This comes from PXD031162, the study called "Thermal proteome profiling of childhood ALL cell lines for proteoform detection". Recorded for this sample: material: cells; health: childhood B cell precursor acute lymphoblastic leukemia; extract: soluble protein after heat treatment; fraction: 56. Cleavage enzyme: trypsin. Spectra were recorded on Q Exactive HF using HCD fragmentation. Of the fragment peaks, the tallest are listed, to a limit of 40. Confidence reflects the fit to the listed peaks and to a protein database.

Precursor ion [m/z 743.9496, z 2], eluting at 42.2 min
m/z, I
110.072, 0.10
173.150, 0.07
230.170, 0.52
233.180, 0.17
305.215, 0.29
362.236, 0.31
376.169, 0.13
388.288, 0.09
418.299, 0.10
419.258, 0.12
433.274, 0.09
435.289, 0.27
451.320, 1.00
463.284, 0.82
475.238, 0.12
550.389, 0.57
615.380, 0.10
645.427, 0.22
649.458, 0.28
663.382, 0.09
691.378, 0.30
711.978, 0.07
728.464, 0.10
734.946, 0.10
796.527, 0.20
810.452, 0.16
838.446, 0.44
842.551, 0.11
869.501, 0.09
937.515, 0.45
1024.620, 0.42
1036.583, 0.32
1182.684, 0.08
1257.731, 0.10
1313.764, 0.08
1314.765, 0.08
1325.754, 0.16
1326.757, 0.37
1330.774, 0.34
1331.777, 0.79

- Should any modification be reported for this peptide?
  Yes - a TMTpro tag on the N-terminus and a TMTpro tag on K8.

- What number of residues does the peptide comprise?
  The peptide is 8 residues long.

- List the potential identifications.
  (+304.21)-GTPMFVVK(+304.21)
Assignment confidence: 0.99
Close rivals: none found

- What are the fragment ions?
  305.215 → cleaved tag
362.236 → b1
376.169 → int(PMF)
435.289 → a2
451.320 → y1
463.284 → b2
475.238 → int(PMFV)
550.389 → y2
649.458 → y3
663.382 → a4
691.378 → b4
734.946 → parent-H2O^2
796.527 → y4
810.452 → a5
838.446 → b5
937.515 → b6
1024.620 → y6
1036.583 → b7

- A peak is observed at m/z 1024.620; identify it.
  The ion at m/z 1024.620 is y6, corresponding to the last 6 residues (PMFVVK), charge 1+.

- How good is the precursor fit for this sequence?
  The m/z calculates to 743.9510, so the error is -1.9 ppm.

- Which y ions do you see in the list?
  y1, y2, y3, y4 and y6.